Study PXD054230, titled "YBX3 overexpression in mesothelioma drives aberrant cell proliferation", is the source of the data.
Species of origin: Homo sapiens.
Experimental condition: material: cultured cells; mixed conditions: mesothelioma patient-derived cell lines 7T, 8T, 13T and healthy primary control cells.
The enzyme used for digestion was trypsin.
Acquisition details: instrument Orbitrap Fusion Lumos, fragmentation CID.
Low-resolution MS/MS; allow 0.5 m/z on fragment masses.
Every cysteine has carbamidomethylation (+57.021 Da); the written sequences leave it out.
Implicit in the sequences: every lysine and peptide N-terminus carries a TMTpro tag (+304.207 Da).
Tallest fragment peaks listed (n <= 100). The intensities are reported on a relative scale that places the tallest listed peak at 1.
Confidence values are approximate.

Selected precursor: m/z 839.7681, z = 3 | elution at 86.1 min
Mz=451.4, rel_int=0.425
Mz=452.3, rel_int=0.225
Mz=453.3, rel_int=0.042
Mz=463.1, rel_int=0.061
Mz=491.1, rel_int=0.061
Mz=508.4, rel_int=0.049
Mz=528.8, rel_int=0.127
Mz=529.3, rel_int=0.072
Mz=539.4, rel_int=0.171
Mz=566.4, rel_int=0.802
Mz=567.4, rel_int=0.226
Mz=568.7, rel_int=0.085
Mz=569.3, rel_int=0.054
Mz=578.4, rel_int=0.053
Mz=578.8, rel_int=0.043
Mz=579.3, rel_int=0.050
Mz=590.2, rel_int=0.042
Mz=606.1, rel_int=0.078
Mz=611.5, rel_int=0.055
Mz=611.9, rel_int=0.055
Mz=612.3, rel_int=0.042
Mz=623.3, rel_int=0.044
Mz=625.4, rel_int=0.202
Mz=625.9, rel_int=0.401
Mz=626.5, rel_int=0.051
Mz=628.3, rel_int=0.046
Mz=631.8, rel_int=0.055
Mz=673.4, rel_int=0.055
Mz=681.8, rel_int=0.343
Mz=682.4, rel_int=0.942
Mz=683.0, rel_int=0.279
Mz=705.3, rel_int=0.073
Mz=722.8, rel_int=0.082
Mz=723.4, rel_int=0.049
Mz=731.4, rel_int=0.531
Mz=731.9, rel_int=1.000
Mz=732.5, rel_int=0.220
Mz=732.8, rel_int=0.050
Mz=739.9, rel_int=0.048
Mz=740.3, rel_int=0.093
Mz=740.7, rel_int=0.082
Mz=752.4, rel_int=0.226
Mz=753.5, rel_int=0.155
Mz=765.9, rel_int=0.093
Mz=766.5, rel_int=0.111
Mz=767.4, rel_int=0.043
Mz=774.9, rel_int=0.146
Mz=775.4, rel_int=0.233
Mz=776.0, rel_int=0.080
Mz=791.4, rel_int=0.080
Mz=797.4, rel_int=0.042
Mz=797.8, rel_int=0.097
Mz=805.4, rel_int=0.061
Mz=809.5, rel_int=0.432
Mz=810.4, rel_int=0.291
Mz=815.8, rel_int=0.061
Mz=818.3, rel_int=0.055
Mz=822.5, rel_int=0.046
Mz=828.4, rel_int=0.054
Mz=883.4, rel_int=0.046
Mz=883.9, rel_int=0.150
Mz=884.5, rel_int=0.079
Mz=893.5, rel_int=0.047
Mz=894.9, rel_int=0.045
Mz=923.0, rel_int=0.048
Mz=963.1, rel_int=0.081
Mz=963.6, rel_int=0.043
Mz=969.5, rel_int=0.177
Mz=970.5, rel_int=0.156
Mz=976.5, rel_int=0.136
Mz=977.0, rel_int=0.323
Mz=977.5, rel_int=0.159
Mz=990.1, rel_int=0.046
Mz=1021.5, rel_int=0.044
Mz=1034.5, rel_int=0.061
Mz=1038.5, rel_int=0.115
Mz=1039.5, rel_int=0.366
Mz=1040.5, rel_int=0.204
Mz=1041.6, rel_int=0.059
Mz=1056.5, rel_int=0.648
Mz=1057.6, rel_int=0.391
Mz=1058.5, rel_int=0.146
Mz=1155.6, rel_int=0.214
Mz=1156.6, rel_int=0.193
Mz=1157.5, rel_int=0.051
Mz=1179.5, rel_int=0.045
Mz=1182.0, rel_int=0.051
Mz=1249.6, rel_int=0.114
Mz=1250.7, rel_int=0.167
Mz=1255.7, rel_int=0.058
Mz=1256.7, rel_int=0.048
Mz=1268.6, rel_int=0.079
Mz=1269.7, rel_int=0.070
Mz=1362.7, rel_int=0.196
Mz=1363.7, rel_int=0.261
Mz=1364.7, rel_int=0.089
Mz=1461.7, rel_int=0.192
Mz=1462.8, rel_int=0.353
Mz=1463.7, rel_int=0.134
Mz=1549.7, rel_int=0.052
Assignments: y1 (451.4) | y6++ (528.8) | b2 (539.4) | y2 (566.4) | y2 13C (567.4) | b8++ (568.7) | y7++ (578.4) | b9++ (625.4) | b10++ (681.8) | b11++ (731.9) | y10++ (740.3) | y3 (752.4) | b12-H2O++ (765.9) | b12++ (774.9) | y4-H2O (791.4) | y11++ (797.8) | y4 (809.5) | y4 13C (810.4) | b14++ (883.4) | y13++ (884.5) | y5 (969.5) | b15++ (976.5) | y15++ (990.1) | b7-H2O (1021.5) | y6-H2O (1038.5) | b7 (1039.5) | b7 13C (1040.5) | y6 (1056.5) | y6 13C (1057.6) | y7 (1155.6) | y7 13C (1156.6) | b9 (1249.6) | y8-H2O (1250.7) | y8 (1268.6) | y8 13C (1269.7) | b10 (1362.7) | y9-H2O (1363.7) | y9-H2O 13C (1364.7) | b11 (1461.7)
Potential peptides:
  FSPNSSN[+0.9840]PIIVSCGWDK | 60%
  FSPN[+0.9840]SSNPIIVSCGWDK | 35%
Localization is not certain.
Source protein: Small ribosomal subunit protein RACK1 (RACK1, P63244); Organism: Homo sapiens; Neutral mass: 2516.282 Da